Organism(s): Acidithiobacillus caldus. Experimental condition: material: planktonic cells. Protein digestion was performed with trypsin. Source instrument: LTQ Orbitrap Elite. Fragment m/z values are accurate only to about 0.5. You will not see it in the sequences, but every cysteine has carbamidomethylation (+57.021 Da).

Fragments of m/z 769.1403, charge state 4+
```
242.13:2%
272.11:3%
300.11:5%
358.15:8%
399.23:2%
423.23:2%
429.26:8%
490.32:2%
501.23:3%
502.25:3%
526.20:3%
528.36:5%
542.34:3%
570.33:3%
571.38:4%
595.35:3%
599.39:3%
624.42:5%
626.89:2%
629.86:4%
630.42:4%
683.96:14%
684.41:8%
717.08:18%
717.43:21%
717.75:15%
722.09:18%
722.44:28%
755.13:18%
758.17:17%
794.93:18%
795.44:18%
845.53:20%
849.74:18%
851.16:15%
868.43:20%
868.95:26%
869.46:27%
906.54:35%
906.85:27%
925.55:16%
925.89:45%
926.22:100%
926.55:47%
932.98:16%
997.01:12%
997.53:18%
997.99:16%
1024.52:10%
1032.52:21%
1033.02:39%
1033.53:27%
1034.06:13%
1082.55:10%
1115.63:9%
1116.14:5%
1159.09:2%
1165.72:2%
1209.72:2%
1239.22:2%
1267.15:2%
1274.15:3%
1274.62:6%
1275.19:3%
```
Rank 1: GEIPGAVNTGMGDVSPAVAHGIVVMDAVANPK
Est. probability: 90%
Mods: none | Elemental formula: C132H217N37O43S2 | Precursor error: -1.7 ppm | Explained intensity: 21% | Bond coverage: 8 of 31 | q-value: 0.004 | Protein: TetH (tetH, A4ZV25) | Residues: 325-356 | Taxon: Acidithiobacillus caldus | Neutral mass: 3072.532 Da | Stretches of unproven order: G1-I3, P4-V7, N8-M11, G12-V24, M25-D26, N30-K32
Assigned peaks:
- 358.15: y3
- 429.26: y4
- 528.36: y5
- 599.39: y6
- 845.53: y8
- 423.23: y8 2+
- 1024.52: y21 2+
- 925.89: y29 3+
- 300.11: b3
- 624.42: b7
- 926.55: y9-H2O
- 272.11: a3
- 868.43: a10 or y27-H2O 3+